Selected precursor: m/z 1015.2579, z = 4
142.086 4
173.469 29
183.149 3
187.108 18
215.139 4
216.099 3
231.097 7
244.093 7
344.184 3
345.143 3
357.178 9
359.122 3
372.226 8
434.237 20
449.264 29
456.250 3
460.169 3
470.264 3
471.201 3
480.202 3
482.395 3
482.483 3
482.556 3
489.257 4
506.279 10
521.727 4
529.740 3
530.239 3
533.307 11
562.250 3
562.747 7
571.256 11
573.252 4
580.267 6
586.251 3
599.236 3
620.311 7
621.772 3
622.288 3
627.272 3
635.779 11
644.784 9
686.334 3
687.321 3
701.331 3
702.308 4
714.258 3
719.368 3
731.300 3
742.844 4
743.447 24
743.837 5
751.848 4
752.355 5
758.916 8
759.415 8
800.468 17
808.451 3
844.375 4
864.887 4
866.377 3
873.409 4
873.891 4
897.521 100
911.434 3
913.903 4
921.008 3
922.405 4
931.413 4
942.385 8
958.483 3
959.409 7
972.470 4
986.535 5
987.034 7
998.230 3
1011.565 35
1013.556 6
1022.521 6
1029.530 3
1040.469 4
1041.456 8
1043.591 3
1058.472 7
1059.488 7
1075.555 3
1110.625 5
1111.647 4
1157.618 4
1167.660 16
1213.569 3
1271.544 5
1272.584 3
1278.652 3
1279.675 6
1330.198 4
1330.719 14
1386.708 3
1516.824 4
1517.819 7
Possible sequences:
1. QEDKDDLDVTELTNEDLLDQLVK[Carboxymethyl]YGVNPGPIVGTTR: more likely than not
Interpreted peaks: 434.237 y4, 533.307 y5, 743.447 y7, 372.226 y7²⁺, 800.468 y8, 897.521 y9, 449.264 y9²⁺, 1011.565 y10, 506.279 y10²⁺, 1110.625 y11, 1167.660 y12, 1330.719 y13, 1516.824 y14, 758.916 y14²⁺, 808.451 y15²⁺, 986.535 y18²⁺, 844.375 b7, 959.409 b8, 480.202 b8²⁺, 1058.472 b9, 529.740 b9²⁺, 580.267 b10²⁺, 644.784 b11²⁺, 701.331 b12²⁺, 751.848 b13²⁺, 599.236 b5-NH3, 714.258 b6-NH3, 942.385 b8-NH3, 471.201 b8-H2O²⁺, 1040.469 b9-H2O, 1041.456 b9-NH3, 571.256 b10-H2O²⁺, 1271.544 b11-NH3, 635.779 b11-H2O²⁺, 742.844 b13-H2O²⁺, 864.887 b15-NH3²⁺, 922.405 b16-NH3²⁺, 1213.569 b21-NH3²⁺, 345.143 a3, 931.413 a8, 215.139 int. LT, 216.099 int. TN, 231.097 int. TE, 244.093 int. NE, 344.184 int. TEL, 357.178 int. LDQ, 359.122 int. NED, 456.250 int. DQLV, 460.169 int. TNED, 470.264 int. LLDQ, 530.239 b9²⁺ isotope, 752.355 b13²⁺ isotope, 759.415 y14²⁺ isotope, 987.034 y18²⁺ isotope, 1517.819 y14 isotope

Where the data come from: Species of origin: Homo sapiens. Experimental condition: material: immortalized podocytes, streptavidin pulldown; treatment: BioID bait Rac1; genotype: nucleotide-free mutant. Proteins were digested with trypsin. The mass spectrometer used for acquisition was Orbitrap Fusion.